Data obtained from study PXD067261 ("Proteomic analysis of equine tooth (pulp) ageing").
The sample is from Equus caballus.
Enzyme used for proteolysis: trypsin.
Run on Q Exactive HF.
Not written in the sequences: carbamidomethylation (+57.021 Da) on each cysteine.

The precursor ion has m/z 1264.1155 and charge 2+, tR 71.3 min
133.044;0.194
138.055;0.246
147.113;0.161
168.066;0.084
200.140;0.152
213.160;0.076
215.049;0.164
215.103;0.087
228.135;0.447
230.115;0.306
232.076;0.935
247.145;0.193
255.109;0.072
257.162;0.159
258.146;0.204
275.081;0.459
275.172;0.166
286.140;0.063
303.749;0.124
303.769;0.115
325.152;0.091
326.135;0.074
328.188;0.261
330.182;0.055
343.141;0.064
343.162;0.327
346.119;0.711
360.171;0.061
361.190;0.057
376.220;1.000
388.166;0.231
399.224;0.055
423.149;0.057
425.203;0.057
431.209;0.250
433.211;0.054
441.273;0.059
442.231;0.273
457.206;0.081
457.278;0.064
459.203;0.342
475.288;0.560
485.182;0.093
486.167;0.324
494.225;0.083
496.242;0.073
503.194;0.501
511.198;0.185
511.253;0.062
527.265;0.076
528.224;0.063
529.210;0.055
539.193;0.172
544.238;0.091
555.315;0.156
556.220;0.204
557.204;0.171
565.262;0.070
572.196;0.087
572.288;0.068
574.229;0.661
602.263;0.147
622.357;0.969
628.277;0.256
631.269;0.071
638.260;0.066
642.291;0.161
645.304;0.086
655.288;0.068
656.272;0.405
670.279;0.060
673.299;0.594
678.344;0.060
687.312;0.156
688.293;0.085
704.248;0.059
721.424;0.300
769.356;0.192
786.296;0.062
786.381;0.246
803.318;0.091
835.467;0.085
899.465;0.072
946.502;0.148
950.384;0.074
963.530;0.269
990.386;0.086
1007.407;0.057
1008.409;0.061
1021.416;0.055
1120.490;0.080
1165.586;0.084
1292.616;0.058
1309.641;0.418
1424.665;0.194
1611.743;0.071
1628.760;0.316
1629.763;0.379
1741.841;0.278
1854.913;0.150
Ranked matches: {"ACNLDVILGFDGSSDQNVFVTQK": "very strong"}
Error: +4.1 ppm; Intensity explained: 76%; Residues whose order the peaks leave open: A1-C2, G9-F10, G12-S13, S14-D15
Annotated peaks: immonium C(cam) = 133.044; y1+ = 147.113; int NL-CO = 200.140; int VI = 213.160; int DV = 215.103; int NL = 228.135; int TQ = 230.115; b2+ = 232.076; int VF = 247.145; y2-H2O+ = 257.162; y2-NH3+ = 258.146; int CN = 275.081; y2+ = 275.172; int LDV = 328.188; int NLD = 343.162; b3+ = 346.119; int NVF = 361.190; y3+ = 376.220; int CNL = 388.166; a4+ = 431.209; int LGFD = 433.211; int LDVI = 441.273; int NLDV = 442.231; int DQNV = 457.206; y4-H2O+ = 457.278; b4+ = 459.203; y4+ = 475.288; int CNLD = 503.194; b5-H2O+ = 556.220; b5-NH3+ = 557.204; b5+ = 574.229; y5+ = 622.357; a6+ = 645.304; b6-H2O+ = 655.288; b6-NH3+ = 656.272; b6+ = 673.299; y6+ = 721.424; b7-NH3+ = 769.356; b7+ = 786.381; y7+ = 835.467; b8+ = 899.465; y8-NH3+ = 946.502; y8+ = 963.530; y10+ = 1165.586; y12-NH3+ = 1292.616; y12+ = 1309.641; y13+ = 1424.665; y15-NH3+ = 1611.743; y15+ = 1628.760; y15+ isotope = 1629.763; y16+ = 1741.841; y17+ = 1854.913